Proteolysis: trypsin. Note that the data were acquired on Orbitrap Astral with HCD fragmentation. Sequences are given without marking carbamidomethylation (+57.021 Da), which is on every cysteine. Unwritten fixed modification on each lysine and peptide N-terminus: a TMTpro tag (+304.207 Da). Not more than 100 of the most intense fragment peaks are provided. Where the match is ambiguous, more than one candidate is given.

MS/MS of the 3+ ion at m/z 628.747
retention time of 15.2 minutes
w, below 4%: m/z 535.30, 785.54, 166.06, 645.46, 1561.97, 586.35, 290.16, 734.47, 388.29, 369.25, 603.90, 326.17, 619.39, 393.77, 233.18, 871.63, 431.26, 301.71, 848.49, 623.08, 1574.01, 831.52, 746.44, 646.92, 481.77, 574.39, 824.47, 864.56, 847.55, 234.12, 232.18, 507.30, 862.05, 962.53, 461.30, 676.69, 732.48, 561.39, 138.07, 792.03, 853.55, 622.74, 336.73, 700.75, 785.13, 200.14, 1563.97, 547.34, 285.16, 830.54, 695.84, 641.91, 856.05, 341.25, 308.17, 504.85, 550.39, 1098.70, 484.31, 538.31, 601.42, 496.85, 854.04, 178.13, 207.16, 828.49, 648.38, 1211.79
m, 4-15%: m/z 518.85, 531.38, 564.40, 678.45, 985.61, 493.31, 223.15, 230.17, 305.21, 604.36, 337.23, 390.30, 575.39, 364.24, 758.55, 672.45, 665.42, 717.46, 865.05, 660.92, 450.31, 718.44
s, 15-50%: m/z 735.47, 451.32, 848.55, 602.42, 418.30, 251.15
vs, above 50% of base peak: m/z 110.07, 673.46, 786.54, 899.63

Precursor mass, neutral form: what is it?
Evaluating 3 × (m/z − 1.00728) gives 1883.219 Da.

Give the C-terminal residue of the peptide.
Lysine, i.e. K.

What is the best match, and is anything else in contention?
* ILAAILHLGNLK 0.99

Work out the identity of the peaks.
110.07: imm(H), 223.15: int(LH-CO), 251.15: int(LH), 285.16: int(LGN), 305.21: intact tag, 308.17: int(HLG), 364.24: int(ILH), 369.25: int(LAAI), 390.30: a1, 418.30: b1, 451.32: y1, 493.31: y6(2+), 518.85: b7(2+), 531.38: b2, 564.40: y2, 575.39: b8(2+), 602.42: b3, 603.90: b9(2+), 622.74: p-H2O(3+), 623.08: p-NH3(3+), 641.91: y9(2+), 645.46: a4, 660.92: b10(2+), 673.46: b4, 678.45: y3, 717.46: b11(2+), 718.44: y4-NH3, 735.47: y4, 758.55: a5, 786.54: b5, 831.52: y5-NH3, 848.55: y5, 871.63: a6, 899.63: b6, 985.61: y6, 1098.70: y7, 1211.79: y8